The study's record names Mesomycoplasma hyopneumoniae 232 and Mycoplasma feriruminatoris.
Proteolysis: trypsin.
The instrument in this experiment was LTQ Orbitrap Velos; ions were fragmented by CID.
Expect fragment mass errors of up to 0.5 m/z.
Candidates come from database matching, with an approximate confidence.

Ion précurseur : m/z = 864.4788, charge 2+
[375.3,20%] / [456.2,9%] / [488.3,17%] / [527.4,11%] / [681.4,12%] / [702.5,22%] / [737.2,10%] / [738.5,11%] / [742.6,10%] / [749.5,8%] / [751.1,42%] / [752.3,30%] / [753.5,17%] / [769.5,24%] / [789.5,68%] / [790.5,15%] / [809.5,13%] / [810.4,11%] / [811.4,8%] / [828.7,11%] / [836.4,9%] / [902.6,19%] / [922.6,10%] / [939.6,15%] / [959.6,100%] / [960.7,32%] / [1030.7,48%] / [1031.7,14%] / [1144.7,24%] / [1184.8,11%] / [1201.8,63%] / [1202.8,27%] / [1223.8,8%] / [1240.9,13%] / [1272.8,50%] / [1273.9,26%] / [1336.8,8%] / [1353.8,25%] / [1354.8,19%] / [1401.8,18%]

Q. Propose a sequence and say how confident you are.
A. LAAAEAGNAGLSTLIVEK - 0.99

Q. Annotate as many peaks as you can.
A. 375.3: y3 | 456.2: b5 | 488.3: y4 | 527.4: b6 | 681.4: b8-NH3 | 702.5: y6 | 737.2: y15^2+ | 769.5: b9 | 789.5: y7 | 790.5: y7 isotope | 809.5: b10-NH3 | 902.6: y8 | 922.6: b11-NH3 | 939.6: b11 | 959.6: y9 | 960.7: y9 isotope | 1030.7: y10 | 1031.7: y10 isotope | 1144.7: y11 | 1184.8: y12-NH3 | 1201.8: y12 | 1202.8: y12 isotope | 1223.8: b14-NH3 | 1272.8: y13 | 1273.9: y13 isotope | 1336.8: b15-NH3 | 1353.8: b15 | 1354.8: b15 isotope | 1401.8: y14

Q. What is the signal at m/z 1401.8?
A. That peak, m/z 1401.8, is y14: the last 14 residues (EAGNAGLSTLIVEK), charge 1+.

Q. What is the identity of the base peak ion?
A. Assignment for m/z 959.6: y9, i.e. the last 9 residues (GLSTLIVEK), charge 1+.

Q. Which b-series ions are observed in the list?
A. b5, b6, b9, b11 and b15.

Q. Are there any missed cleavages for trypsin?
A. The peptide contains none.